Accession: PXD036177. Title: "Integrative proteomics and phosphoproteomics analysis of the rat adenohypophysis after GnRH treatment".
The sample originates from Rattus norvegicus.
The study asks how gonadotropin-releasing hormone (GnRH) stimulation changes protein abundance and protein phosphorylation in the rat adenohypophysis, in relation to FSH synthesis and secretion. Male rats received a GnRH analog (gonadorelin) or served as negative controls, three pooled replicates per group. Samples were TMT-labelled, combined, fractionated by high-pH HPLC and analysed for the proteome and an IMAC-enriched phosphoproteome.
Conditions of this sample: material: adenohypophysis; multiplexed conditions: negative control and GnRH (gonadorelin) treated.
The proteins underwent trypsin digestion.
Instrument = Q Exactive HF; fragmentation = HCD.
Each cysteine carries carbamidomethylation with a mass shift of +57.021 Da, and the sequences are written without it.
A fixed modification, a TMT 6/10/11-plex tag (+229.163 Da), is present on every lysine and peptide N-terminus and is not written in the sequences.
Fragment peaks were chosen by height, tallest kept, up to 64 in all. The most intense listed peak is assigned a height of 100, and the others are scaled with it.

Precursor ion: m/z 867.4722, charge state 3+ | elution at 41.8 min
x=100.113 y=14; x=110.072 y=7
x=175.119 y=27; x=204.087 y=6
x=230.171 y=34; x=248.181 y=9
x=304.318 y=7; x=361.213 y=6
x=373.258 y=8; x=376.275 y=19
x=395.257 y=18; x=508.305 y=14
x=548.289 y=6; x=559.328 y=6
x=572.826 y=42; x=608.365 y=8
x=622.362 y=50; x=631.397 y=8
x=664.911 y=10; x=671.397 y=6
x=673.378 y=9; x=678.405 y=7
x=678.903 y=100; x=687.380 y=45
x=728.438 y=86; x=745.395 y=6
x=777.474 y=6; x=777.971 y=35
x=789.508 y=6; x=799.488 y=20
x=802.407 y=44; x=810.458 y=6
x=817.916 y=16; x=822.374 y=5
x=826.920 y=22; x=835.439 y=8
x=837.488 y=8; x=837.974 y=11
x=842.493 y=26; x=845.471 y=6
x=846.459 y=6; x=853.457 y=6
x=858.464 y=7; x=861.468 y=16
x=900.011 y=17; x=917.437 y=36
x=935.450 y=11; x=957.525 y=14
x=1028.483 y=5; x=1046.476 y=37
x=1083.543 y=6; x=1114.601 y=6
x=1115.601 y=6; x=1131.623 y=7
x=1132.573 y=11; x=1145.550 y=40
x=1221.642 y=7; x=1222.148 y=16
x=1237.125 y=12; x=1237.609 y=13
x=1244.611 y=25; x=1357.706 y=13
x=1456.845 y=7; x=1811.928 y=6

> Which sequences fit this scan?
MAKPEEVLVVEN[Deamidated]DQGEVVR - confident, 99%

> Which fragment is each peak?
175.119 is y1+, 230.171 is tag ion, 361.213 is b1+, 373.258 is y3+, 395.257 is b3++, 508.305 is b5++, 559.328 is y5+, 572.826 is b6++, 622.362 is b7++, 678.903 is b8++, 687.380 is y6+, 728.438 is b9++, 777.971 is b10++, 789.508 is b3+, 802.407 is y7+, 842.493 is b11++, 861.468 is prec-H2O+++, 900.011 is b12++, 917.437 is y8+, 957.525 is b13++, 1028.483 is y9-H2O+, 1046.476 is y9+, 1145.550 is y10+, 1244.611 is y11+, 1357.706 is y12+, 1811.928 is y16+

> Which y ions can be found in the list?
y1, y3, y5, y6, y7, y8, y9, y10, y11, y12 and y16.